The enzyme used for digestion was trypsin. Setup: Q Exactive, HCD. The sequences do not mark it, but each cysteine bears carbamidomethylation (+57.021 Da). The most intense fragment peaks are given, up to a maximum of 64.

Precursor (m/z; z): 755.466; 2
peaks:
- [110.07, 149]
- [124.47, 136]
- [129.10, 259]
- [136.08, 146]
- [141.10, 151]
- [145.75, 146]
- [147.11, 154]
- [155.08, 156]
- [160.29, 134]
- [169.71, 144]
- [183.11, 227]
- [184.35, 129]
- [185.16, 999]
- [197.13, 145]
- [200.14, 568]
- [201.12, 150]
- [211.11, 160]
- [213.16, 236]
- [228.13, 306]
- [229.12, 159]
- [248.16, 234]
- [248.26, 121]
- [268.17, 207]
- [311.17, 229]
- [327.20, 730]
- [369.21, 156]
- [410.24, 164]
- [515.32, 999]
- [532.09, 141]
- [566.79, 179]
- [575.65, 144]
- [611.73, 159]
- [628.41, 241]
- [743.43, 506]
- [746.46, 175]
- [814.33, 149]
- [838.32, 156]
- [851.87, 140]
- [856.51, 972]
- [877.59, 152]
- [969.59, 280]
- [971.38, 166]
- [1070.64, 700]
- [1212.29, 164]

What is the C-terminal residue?
Lysine, symbol K.

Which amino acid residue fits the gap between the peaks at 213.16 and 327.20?
Gap of 114.04 observed, consistent with residue mass 114.04 for asparagine (N).

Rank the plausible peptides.
VLNLTLIDLPGLTK
Match probability: 98%

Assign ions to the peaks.
| m/z | ion |
|---|---|
| 129.10 | y1-H2O |
| 147.11 | y1 |
| 155.08 | PG internal |
| 185.16 | a2 |
| 200.14 | LN-CO internal |
| 201.12 | ID-CO internal |
| 213.16 | b2 |
| 228.13 | LN internal |
| 229.12 | ID internal |
| 248.16 | y2 |
| 268.17 | LPG internal |
| 327.20 | b3 |
| 369.21 | PGLT internal |
| 515.32 | y5 |
| 628.41 | y6 |
| 743.43 | y7 |
| 746.46 | precursor-H2O 2+ |
| 856.51 | y8 |
| 969.59 | y9 |
| 1070.64 | y10 |

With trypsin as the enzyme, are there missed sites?
Count: 0.

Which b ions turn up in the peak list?
b2 and b3.